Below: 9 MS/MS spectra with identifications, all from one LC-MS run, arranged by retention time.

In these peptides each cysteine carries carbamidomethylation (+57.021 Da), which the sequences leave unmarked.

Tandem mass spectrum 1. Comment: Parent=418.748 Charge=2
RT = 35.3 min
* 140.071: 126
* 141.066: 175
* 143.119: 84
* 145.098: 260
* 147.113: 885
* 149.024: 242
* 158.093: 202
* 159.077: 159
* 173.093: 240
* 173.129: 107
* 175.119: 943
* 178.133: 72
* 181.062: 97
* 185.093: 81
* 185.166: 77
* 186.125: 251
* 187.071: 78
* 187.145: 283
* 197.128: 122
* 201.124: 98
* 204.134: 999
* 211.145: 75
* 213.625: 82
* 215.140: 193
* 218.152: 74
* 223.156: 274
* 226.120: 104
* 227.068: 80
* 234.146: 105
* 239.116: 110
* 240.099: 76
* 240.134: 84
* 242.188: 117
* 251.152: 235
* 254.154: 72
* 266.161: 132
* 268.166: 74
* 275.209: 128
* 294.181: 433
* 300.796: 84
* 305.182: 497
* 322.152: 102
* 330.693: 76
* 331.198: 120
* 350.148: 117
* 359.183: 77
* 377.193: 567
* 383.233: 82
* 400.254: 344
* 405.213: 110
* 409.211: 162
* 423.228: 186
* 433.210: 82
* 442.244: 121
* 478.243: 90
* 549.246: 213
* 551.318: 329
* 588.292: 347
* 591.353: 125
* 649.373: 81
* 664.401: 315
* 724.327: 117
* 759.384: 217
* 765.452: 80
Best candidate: ATLKEFK
Confidence: 99%
Runners-up: none
Backbone bonds with an ion: 6 of 6
Source protein: Serine hydroxymethyltransferase (Shmt1, Q6TXG7)
Species: Rattus norvegicus
Measured neutral mass: 835.481 Da
Residues whose order the peaks leave open: none
Annotated peaks:
145.10	a2
147.11	y1
173.09	b2
268.17	b3-H2O
294.18	y2
383.23	y6²⁺
405.21	y3-H2O
423.23	y3
551.32	y4
664.40	y5
765.45	y6

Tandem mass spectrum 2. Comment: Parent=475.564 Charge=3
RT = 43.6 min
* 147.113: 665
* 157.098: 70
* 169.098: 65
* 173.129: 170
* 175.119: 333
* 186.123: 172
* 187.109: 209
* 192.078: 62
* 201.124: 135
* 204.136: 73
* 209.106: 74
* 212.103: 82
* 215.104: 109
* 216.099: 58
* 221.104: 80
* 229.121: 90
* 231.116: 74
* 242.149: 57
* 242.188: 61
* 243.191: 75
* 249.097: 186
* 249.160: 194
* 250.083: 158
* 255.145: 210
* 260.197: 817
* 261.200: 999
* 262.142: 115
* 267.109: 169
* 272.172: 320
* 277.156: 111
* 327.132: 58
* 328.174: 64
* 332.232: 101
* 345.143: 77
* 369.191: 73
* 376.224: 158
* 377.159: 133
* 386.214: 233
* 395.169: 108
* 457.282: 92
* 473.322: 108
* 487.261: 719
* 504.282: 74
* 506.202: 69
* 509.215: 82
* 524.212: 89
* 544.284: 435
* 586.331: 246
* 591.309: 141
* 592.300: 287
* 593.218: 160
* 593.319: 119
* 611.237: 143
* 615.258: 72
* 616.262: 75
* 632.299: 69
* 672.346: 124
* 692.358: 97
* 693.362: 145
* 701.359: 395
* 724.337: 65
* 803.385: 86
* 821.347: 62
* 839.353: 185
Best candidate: EHQESLDVTNPR
Confidence: 99%
Runners-up: none
Backbone bonds with an ion: 10 of 11
Measured neutral mass: 1423.670 Da
Residues whose order the peaks leave open: E1-H2
Annotated peaks:
175.12	y1
249.10	b2-H2O
255.15	y2-NH3
267.11	b2
272.17	y2
327.13	int QES-H2O
345.14	int QES
369.19	y3-NH3
377.16	b3-H2O
386.21	y3
395.17	b3
487.26	y4
506.20	b4-H2O
524.21	b4
586.33	y5
611.24	b5
701.36	y6
821.35	b7-H2O
839.35	b7

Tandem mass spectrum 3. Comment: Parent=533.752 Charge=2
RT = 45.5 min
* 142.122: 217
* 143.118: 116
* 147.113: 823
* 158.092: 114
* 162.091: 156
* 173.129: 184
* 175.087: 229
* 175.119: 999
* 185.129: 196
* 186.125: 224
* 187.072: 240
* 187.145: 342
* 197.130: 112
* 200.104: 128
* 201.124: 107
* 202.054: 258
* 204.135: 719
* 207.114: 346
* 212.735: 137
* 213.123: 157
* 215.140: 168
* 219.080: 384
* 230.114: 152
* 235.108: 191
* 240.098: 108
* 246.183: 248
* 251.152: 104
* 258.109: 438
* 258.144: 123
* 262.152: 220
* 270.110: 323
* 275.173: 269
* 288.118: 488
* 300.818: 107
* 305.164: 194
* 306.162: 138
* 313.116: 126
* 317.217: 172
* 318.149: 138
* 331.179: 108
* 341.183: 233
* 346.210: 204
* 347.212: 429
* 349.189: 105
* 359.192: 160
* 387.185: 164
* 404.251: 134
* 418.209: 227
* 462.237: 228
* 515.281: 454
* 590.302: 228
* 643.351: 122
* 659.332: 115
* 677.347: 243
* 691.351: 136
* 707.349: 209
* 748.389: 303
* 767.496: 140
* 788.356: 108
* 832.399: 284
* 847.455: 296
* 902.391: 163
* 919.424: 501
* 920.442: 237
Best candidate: FSNQQWEK
Confidence: 95%
Runners-up: none
Backbone bonds with an ion: 5 of 7
Measured neutral mass: 1065.489 Da
Residues whose order the peaks leave open: N3-Q4, W6-E7
Annotated peaks:
147.11	y1
207.11	a2
235.11	b2
258.14	y2-H2O
462.24	y3
590.30	y4
832.40	y6
902.39	b7-H2O
919.42	y7

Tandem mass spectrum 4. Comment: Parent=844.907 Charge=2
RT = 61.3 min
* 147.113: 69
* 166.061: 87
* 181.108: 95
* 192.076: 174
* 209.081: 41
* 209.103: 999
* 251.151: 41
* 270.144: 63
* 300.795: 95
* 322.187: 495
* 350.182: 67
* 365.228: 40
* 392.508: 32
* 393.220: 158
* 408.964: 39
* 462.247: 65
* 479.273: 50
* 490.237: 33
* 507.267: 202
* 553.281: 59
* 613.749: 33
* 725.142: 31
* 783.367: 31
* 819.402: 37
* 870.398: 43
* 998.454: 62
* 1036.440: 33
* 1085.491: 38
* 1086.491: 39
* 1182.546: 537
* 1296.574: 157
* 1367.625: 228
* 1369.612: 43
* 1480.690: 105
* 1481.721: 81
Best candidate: AHIANPSGASTECFVK
Confidence: 99%
Runners-up: none
Backbone bonds with an ion: 11 of 15
Source protein: Filamin B (Flnb, A0A0G2JXT8)
Species: Rattus norvegicus
Measured neutral mass: 1687.799 Da
Residues whose order the peaks leave open: A1-H2, G8-A9, T11-E12, F14-V15
Annotated peaks:
147.11	y1
181.11	a2
209.10	b2
251.15	int HI
322.19	b3
365.23	a4
393.22	b4
479.27	a5
490.24	b5-NH3
507.27	b5
553.28	y4
783.37	y6
819.40	b9
870.40	y7
998.45	y9
1085.49	y10
1086.49	y10 iso1
1182.55	y11
1296.57	b13
1367.63	y13
1480.69	y14

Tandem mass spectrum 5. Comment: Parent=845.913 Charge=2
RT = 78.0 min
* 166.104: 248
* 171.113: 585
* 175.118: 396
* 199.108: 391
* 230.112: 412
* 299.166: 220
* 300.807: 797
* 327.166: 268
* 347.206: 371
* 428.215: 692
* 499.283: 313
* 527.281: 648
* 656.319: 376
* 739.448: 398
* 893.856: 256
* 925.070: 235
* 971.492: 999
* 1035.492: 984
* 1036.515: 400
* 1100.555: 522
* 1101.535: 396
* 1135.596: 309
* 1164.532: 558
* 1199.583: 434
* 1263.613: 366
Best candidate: TPTQVEPLNM[Oxidation]EIM[Oxidation]R
Confidence: 90%
Runners-up: none
Backbone bonds with an ion: 5 of 13
Measured neutral mass: 1689.811 Da
Residues whose order the peaks leave open: T1-P2, T3-Q4, P7-M13
Annotated peaks:
171.11	a2
175.12	y1
199.11	b2
230.11	int TQ
327.17	int PTQ
428.22	b4
499.28	a5
527.28	b5
656.32	b6
971.49	y8-CH4SO
1035.49	y8
1164.53	y9
1263.61	y10

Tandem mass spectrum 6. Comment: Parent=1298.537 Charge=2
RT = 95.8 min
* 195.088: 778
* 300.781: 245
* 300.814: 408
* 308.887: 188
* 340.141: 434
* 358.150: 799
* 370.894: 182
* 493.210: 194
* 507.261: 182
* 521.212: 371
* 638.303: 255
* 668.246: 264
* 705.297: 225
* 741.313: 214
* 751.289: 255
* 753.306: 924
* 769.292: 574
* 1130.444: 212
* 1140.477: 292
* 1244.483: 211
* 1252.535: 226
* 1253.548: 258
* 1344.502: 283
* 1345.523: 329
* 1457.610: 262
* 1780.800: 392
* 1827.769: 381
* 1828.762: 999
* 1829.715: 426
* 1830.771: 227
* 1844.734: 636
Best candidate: HGYYM[Oxidation]TPCILTNCTDDMTCVK
Confidence: 90%
Runners-up: none
Backbone bonds with an ion: 9 of 20
Source protein: 4-trimethylaminobutyraldehyde dehydrogenase (Aldh9a1, Q9JLJ3)
Species: Rattus norvegicus
Measured neutral mass: 2595.059 Da
Residues whose order the peaks leave open: H1-G2, P7-I9, T11-D16, T18-K21
Annotated peaks:
195.09	b2
340.14	b3-H2O
358.15	b3
507.26	y4
521.21	b4
638.30	y5
668.25	b5
705.30	b6-CH4SO
751.29	b6-H2O
769.29	b6
1252.54	b10
1253.55	b10 iso1
1344.50	y11
1457.61	y12
1827.77	y15

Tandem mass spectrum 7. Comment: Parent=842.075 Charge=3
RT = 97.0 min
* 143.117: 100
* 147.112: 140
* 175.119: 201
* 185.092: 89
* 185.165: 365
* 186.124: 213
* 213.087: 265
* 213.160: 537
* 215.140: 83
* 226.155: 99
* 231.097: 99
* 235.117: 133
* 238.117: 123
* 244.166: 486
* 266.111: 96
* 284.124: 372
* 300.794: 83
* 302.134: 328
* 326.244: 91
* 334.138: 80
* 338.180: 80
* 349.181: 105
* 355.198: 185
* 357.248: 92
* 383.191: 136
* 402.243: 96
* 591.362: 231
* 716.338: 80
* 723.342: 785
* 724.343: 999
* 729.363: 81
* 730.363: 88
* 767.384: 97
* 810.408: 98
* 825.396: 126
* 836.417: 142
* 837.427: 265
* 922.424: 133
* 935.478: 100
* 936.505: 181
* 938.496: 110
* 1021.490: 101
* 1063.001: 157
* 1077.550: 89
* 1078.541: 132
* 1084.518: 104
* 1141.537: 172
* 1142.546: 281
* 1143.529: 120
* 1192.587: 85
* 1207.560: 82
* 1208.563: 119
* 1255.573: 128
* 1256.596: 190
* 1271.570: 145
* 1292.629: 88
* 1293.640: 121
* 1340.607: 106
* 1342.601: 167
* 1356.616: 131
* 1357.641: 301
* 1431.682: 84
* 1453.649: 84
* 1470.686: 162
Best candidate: ETAVFDAVM[Oxidation]ICSGHHVYPHLPK
Confidence: 90%
Runners-up: none
Backbone bonds with an ion: 8 of 21
Source protein: Flavin-containing monooxygenase 3 (Fmo3, Q9EQ76)
Species: Rattus norvegicus
Measured neutral mass: 2523.203 Da
Residues whose order the peaks leave open: E1-T2, V4-I10, C11-S12, G13-Y17, P18-H19
Annotated peaks:
147.11	y1
213.09	b2-H2O
226.16	y2-H2O
231.10	b2
244.17	y2
284.12	b3-H2O
302.13	b3
334.14	int FDA
357.25	y3
383.19	b4-H2O
591.36	y5
716.34	y12²⁺
1340.61	b12
1431.68	y12

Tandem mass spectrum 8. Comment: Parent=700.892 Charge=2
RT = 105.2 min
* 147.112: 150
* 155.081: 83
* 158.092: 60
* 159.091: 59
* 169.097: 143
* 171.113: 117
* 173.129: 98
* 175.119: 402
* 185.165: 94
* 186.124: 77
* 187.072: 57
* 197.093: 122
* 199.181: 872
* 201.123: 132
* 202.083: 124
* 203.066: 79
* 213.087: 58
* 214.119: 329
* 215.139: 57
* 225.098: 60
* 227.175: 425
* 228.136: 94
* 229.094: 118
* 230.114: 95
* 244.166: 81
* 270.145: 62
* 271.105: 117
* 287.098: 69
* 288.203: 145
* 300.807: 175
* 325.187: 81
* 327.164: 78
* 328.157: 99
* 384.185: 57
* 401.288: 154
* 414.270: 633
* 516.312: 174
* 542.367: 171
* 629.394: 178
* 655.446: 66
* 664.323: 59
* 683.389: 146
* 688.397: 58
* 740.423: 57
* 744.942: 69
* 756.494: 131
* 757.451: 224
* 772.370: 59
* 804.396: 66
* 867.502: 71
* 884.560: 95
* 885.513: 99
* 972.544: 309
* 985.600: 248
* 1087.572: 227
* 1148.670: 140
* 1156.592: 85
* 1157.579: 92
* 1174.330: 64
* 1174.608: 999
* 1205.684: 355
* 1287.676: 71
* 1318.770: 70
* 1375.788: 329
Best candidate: LLSDSQQLDILR
Confidence: 99%
Runners-up: none
Backbone bonds with an ion: 11 of 11
Source protein: GPI ethanolamine phosphate transferase 1 (Pign, A6JST6)
Species: Rattus norvegicus
Measured neutral mass: 1399.769 Da
Residues whose order the peaks leave open: none
Annotated peaks:
158.09	y1-NH3
173.13	int LS-CO
175.12	y1
199.18	a2
201.12	int LS
203.07	int SD
227.18	b2
288.20	y2
401.29	y3
516.31	y4
629.39	y5
740.42	y6-NH3
757.45	y6
772.37	b7
867.50	y7-H2O
885.51	y7
972.54	y8
1087.57	y9
1156.59	y10-H2O
1157.58	y10-NH3
1174.61	y10
1287.68	y11

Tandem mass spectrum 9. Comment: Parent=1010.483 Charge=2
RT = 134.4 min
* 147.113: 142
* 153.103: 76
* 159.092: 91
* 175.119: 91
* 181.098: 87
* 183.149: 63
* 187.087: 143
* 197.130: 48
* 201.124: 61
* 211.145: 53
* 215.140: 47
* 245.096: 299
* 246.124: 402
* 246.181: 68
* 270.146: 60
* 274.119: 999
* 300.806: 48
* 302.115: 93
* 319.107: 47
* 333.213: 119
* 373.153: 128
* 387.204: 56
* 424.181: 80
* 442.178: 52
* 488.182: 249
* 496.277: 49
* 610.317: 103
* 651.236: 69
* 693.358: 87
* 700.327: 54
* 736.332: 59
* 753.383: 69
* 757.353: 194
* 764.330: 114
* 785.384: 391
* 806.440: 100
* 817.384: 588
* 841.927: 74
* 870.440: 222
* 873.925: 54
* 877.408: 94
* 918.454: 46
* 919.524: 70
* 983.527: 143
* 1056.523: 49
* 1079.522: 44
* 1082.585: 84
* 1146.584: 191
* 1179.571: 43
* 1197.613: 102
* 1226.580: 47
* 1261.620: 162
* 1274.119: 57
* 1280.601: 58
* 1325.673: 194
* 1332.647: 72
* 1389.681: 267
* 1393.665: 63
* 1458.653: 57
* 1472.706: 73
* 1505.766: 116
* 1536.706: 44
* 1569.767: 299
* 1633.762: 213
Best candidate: SWLPM[Oxidation]GADYIIM[Oxidation]NYSVK
Confidence: 99%
Runners-up: none
Backbone bonds with an ion: 15 of 16
Source protein: StAR-related lipid transfer domain containing 10 (Stard10, Q5BJN1)
Species: Rattus norvegicus
Measured neutral mass: 2018.951 Da
Residues whose order the peaks leave open: S1-W2
Annotated peaks:
147.11	y1
159.09	Imm-W
183.15	int LP-CO
211.15	int LP
245.10	int PM[Oxidation]
246.12	a2
246.18	y2
274.12	b2
302.12	int PM[Oxidation]G
333.21	y3
373.15	int PM[Oxidation]GA
387.20	b3
488.18	int PM[Oxidation]GAD
496.28	y4
610.32	y5
693.36	y6-CH4SO
757.35	y6
785.38	y14-CH4SO²⁺
806.44	y7-CH4SO
817.38	y14²⁺
841.93	y15-CH4SO²⁺
870.44	y7
873.93	y15²⁺
919.52	y8-CH4SO
983.53	y8
1082.59	y9-CH4SO
1146.58	y9
1197.61	y10-CH4SO
1261.62	y10
1325.67	y12-CH4SO
1332.65	y11
1389.68	y12
1472.71	y13-CH4SO
1536.71	y13
1569.77	y14-CH4SO
1633.76	y14

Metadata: The biological source of the sample is Rattus norvegicus. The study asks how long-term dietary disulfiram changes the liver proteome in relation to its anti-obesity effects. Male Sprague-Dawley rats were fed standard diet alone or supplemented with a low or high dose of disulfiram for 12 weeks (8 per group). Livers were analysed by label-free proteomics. Sample conditions: strain: Sprague-Dawley; material: liver; treatment: none (standard diet alone); dose: 0 mg/kg body weight; medium: standard diet; time: 12 weeks. Digest: trypsin. Fragmentation by HCD; spectra measured on Q Exactive.